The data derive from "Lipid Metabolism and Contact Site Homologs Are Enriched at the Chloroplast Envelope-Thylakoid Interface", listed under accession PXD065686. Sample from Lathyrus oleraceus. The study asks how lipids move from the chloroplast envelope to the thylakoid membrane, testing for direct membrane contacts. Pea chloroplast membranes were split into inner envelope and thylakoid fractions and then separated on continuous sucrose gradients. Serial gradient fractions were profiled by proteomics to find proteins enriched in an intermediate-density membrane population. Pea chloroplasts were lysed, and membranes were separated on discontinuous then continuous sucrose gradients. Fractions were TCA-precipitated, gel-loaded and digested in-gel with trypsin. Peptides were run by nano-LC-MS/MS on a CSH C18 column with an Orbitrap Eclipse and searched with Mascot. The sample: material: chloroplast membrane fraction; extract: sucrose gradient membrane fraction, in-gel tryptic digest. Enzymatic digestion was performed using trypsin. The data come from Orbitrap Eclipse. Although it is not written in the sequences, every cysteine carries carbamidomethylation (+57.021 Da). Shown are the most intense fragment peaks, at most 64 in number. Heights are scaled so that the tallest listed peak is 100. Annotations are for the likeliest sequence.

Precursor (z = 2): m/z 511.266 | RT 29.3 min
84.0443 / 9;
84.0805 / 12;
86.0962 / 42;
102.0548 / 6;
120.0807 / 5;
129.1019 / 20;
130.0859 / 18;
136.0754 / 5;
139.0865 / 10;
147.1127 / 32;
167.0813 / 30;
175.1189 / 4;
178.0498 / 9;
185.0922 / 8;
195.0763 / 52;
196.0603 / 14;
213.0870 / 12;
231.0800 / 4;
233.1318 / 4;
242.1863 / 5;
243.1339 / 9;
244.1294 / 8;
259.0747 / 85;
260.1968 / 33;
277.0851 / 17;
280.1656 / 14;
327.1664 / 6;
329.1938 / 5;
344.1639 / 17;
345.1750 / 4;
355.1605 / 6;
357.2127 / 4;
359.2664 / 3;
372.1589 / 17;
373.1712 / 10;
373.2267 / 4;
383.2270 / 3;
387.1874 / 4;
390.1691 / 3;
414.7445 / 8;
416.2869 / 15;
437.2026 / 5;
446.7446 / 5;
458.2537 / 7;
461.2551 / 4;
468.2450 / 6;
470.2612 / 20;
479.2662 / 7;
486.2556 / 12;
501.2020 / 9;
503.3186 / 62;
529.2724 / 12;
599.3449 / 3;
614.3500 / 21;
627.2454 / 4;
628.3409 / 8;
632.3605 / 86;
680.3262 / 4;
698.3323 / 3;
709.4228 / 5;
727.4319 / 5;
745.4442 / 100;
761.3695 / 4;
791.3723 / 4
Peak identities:
147.1127: y1 +K
260.1968: y2 +I
359.2664: y3 +V
416.2869: y4 +G
503.3186: y5 +S
632.3605: y6 +E
745.4442: y7 +I
373.2267: y7(2+)
446.7446: y8(2+) +M[+15.9949]
277.0851: b2 +EM[+15.9949]
390.1691: b3 +I
129.1019: y1-H2O
130.0859: y1-NH3
242.1863: y2-H2O
614.3500: y6-H2O
727.4319: y7-H2O
414.7445: y8-CH4SO(2+)
213.0870: b2-CH4SO
259.0747: b2-H2O
372.1589: b3-H2O
501.2020: b4-H2O
698.3323: b7-CH4SO
102.0548: a1
479.2662: p-CH4SO(2+)
243.1339: internal IE
244.1294: internal SGV
357.2127: internal SGVI
373.1712: internal ESGV
387.1874: internal IESG
84.0443: immonium E-H2O
84.0805: immonium K-NH3
86.0962: immonium L/I
Ranked matches:
* EM[+15.9949]IESGVIK - 99%
Chemical formula: C43H76N10O16S | Calculated mass: 1020.5161 Da | Matched intensity: 69% | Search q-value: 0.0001